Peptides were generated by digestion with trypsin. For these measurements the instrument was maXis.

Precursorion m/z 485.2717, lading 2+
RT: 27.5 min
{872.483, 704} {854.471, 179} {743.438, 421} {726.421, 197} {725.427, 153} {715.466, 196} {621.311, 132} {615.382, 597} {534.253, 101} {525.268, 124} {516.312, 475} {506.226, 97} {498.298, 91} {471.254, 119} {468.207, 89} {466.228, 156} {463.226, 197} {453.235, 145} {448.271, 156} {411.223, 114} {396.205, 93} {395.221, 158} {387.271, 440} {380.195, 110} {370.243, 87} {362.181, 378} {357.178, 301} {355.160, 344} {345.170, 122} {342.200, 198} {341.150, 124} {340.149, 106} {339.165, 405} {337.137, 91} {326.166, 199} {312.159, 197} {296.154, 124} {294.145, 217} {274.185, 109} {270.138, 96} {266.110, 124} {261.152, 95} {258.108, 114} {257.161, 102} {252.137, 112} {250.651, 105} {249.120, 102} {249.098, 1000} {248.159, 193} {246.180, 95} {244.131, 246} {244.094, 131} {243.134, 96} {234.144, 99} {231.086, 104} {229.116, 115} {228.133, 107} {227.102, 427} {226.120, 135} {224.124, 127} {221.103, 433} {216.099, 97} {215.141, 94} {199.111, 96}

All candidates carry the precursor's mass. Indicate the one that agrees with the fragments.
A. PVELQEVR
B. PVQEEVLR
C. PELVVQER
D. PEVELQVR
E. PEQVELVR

The answer is E, PEQVELVR. A count of matched b and y ions gives 3 for A, 3 for B, 3 for C, 5 for D and 8 for E.

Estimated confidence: near certain, 99%
Peak assignments:
- y2, 274.185
- y3, 387.271
- y4, 516.312
- y5, 615.382
- y6, 743.438
- y7, 872.483
- b2, 227.102
- b3, 355.160
- y2-NH3, 257.161
- y3-NH3, 370.243
- y4-H2O, 498.298
- y6-H2O, 725.427
- y6-NH3, 726.421
- y7-H2O, 854.471
- internal EQV-H2O, 339.165
- internal VEL, 342.200
- internal EQV, 357.178